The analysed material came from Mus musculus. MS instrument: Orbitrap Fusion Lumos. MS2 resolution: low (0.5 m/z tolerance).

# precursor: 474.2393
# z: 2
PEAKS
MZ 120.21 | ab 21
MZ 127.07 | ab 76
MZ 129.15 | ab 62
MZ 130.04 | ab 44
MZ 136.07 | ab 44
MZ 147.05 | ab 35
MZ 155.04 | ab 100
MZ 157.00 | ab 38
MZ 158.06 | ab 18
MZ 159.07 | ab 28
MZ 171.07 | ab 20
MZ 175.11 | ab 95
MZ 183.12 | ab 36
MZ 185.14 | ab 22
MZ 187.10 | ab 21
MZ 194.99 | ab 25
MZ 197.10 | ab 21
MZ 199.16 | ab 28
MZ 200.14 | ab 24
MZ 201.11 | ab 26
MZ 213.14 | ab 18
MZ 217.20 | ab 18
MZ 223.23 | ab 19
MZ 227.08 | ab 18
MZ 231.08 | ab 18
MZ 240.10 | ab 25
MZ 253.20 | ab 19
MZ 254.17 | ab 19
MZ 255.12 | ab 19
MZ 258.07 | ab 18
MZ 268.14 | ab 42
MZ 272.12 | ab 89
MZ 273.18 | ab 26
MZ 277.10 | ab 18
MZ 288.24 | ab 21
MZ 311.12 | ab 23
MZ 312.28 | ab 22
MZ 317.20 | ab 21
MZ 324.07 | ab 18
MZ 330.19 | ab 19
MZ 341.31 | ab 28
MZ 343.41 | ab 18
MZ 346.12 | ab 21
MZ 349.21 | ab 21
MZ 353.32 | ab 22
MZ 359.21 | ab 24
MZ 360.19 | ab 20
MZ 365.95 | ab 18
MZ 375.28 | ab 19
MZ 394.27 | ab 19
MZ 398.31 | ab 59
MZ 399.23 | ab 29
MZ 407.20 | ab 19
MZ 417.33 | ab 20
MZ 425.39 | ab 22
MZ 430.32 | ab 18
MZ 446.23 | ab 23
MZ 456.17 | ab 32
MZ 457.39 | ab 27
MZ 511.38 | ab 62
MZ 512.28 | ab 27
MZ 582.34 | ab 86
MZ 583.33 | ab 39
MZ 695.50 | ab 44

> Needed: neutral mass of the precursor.
946.464 Da, obtained as 2 × (m/z − 1.00728).

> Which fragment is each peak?
127.07  a2
155.04  b2
157.00  y1-H2O
175.11  y1
240.10  a3
254.17  y2-H2O
255.12  y2-NH3
268.14  b3
272.12  y2
425.39  precursor-H3PO4^2
582.34  y5-H3PO4
583.33  y5-H3PO4 13C
695.50  y6-H3PO4

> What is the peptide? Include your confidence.
GPLQS[Phospho]LPR [0.99]

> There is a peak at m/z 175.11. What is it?
m/z 175.11 is due to y1, that is, the last residue (R), charge 1+.